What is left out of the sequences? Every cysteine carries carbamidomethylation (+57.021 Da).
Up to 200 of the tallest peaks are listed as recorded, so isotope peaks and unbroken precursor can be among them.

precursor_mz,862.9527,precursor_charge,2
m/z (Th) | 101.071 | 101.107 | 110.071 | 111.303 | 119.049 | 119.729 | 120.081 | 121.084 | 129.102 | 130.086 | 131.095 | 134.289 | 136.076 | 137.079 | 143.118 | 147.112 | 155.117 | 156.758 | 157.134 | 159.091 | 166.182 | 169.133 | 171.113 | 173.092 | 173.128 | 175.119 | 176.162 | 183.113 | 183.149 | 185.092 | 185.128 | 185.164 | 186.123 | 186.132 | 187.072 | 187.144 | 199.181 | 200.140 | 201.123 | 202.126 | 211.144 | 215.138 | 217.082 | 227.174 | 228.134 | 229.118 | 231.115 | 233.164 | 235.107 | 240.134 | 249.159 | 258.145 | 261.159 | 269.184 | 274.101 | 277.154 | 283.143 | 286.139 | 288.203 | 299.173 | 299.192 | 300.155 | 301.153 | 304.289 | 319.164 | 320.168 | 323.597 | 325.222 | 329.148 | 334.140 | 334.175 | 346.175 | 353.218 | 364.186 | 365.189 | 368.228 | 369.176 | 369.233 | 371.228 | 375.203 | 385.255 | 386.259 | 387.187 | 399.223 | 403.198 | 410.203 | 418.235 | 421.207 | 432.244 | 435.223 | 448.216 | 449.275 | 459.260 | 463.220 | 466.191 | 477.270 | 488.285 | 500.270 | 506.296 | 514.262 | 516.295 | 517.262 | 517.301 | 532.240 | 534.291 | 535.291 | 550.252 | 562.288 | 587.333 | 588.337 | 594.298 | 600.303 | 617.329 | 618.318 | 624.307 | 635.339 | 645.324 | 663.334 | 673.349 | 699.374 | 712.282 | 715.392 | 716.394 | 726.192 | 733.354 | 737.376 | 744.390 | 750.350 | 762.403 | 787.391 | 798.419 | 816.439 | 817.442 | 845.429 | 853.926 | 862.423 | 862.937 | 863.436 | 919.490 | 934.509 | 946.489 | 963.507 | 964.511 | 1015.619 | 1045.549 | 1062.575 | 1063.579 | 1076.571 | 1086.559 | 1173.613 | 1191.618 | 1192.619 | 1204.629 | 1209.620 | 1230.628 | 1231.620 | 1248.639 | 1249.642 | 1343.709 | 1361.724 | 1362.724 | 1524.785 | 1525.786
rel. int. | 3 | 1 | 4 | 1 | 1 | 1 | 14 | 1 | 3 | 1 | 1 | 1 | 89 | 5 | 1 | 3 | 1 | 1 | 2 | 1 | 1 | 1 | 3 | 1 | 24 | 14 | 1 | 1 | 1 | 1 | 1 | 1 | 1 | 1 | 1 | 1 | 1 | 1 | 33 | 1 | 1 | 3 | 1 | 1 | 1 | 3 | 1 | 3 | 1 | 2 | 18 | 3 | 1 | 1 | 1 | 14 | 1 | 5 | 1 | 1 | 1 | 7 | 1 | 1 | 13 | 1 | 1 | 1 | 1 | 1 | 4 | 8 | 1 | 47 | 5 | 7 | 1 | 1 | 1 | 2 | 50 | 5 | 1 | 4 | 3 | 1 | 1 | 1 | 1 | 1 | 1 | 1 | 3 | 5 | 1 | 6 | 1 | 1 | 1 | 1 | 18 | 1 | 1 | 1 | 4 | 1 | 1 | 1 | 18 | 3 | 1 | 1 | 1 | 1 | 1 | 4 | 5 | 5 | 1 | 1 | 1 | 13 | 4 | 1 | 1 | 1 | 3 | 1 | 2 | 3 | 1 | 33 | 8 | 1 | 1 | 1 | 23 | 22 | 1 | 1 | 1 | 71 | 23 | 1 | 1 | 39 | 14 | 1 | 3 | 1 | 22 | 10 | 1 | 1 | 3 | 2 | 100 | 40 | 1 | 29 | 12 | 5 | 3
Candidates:
1. SLYLGEVFTQAMPLR 0.99
Mods: none
Molecular formula: C79H125N19O22S
Mass error: -3.4 ppm
Share of listed intensity explained: 85%
Cleavages seen: 13 of 14
Order not shown by the fragments: S1-L2
Peak identities: 175.119 y1; 288.203 y2; 385.255 y3; 516.295 y4; 587.333 y5; 715.392 y6; 816.439 y7; 963.507 y8; 1062.575 y9; 1191.618 y10; 1248.639 y11; 1361.724 y12; 1524.785 y13; 201.123 b2; 364.186 b3; 477.270 b4; 534.291 b5; 663.334 b6; 762.403 b7; 1209.620 b11; 368.228 y3-NH3; 946.489 y8-NH3; 1045.549 y9-NH3; 1173.613 y10-H2O; 1230.628 y11-H2O; 1343.709 y12-H2O; 183.113 b2-H2O; 346.175 b3-H2O; 459.260 b4-H2O; 645.324 b6-H2O; 744.390 b7-H2O; 173.128 a2; 449.275 a4; 506.296 a5; 635.339 a6; 143.118 internal-LG-CO; 171.113 internal-LG; 183.149 internal-PL-CO; 187.072 internal-GE; 211.144 internal-PL; 229.118 internal-EV; 249.159 internal-LY-CO; 277.154 internal-LY; 286.139 internal-GEV; 300.155 internal-LGE; 301.153 internal-TQA; 334.175 internal-YLG; 399.223 internal-LGEV; 448.216 internal-FTQA; 463.220 internal-YLGE; 101.071 immonium Q; 120.081 immonium F; 136.076 immonium Y; 121.084 immonium F M+1; 137.079 immonium Y M+1; 202.126 b2 M+1; 365.189 b3 M+1; 369.233 y3-NH3 M+1; 386.259 y3 M+1; 517.301 y4 M+1; 535.291 b5 M+1; 588.337 y5 M+1; 716.394 y6 M+1; 817.442 y7 M+1; 964.511 y8 M+1; 1063.579 y9 M+1; 1192.619 y10 M+1; 1249.642 y11 M+1; 1362.724 y12 M+1; 1525.786 y13 M+1

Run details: The specimen is from Homo sapiens. Sample conditions: material: saliva; clinical group: healthy; fraction: 8. Enzyme: trypsin. The spectra were recorded with HCD fragmentation.